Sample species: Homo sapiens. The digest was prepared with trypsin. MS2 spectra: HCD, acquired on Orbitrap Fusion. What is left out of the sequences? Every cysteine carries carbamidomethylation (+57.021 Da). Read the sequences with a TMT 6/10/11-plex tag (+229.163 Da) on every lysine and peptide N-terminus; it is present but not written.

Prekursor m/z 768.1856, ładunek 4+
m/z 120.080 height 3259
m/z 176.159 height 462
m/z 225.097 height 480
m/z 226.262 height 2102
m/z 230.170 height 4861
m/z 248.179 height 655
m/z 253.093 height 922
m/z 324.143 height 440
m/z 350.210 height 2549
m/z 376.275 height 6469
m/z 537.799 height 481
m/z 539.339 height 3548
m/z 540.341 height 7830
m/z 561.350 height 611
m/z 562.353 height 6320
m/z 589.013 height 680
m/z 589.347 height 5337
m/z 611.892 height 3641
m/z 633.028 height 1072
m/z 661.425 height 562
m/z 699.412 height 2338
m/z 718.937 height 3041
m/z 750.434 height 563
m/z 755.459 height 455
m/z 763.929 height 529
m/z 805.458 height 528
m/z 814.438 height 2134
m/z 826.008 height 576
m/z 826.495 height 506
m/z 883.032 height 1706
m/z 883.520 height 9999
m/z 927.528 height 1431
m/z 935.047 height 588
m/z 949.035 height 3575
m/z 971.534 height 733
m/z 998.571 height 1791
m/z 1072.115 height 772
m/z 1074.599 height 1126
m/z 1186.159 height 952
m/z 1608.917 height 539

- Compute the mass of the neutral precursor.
  3068.713 Da, found by subtracting 1.00728 from the m/z and multiplying the difference by 4.

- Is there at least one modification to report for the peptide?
  No.

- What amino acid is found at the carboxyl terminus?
  It is lysine (K).

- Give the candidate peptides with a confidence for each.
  {"KKYDVDTLDMVFLDHWK": "very high, 99%"}

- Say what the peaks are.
  120.08,imm. F
225.10,internal DH-CO
230.17,cleaved tag
253.09,internal DH
324.14,internal HW
350.21,y3 2+
376.28,y1
537.80,y6 2+
562.35,y2
589.35,b9 3+
611.89,b4 2+
633.03,b10 3+
661.43,b5 2+
699.41,y3
718.94,b6 2+
763.93,p-NH3 4+
814.44,y4
826.01,b8 2+
883.52,b9 2+
927.53,y5
949.04,b10 2+
998.57,b11 2+
1072.12,b12 2+
1074.60,y6
1186.16,b14 2+

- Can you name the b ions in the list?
  b4, b5, b6, b8, b9, b10, b11, b12 and b14.